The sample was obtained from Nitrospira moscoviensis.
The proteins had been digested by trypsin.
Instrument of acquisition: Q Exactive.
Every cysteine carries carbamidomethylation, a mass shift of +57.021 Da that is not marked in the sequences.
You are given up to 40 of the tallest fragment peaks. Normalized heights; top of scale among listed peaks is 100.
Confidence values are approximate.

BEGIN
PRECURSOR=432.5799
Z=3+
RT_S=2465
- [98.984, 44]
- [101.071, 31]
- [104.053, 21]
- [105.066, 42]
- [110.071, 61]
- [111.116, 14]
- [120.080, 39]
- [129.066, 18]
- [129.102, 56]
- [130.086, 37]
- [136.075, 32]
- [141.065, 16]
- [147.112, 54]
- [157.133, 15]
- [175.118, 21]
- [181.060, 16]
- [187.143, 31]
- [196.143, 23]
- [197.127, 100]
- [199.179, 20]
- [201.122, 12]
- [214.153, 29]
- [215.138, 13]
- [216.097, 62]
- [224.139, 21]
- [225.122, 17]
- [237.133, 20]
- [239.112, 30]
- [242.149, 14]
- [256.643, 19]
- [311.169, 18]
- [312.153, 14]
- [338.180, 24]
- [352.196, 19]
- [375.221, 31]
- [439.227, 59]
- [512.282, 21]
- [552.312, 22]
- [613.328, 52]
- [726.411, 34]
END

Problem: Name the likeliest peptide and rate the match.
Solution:
#1 QLSQILTHVEK - 99%

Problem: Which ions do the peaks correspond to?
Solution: {"197.127": "int LT-H2O", "216.097": "int SQ", "110.071": "immonium H", "439.227": "b4-H2O", "129.102": "y1-H2O", "147.112": "y1", "613.328": "y5", "130.086": "y1-NH3", "726.411": "y6", "187.143": "int LT-CO", "375.221": "y3", "101.071": "a1", "239.112": "int TH", "214.153": "a2", "338.180": "int THV", "552.312": "b5-H2O", "224.139": "b2-H2O", "512.282": "y4", "237.133": "int HV", "256.643": "y4²⁺", "352.196": "int LTH", "311.169": "b3-H2O", "225.122": "b2-NH3", "312.153": "b3-NH3", "242.149": "b2", "215.138": "int LT", "201.122": "int LS"}

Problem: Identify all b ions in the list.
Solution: b2.

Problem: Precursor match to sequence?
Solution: The error is -5.1 ppm relative to the theoretical m/z of 432.5821.

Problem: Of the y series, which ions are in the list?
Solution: y1, y3, y4, y5 and y6.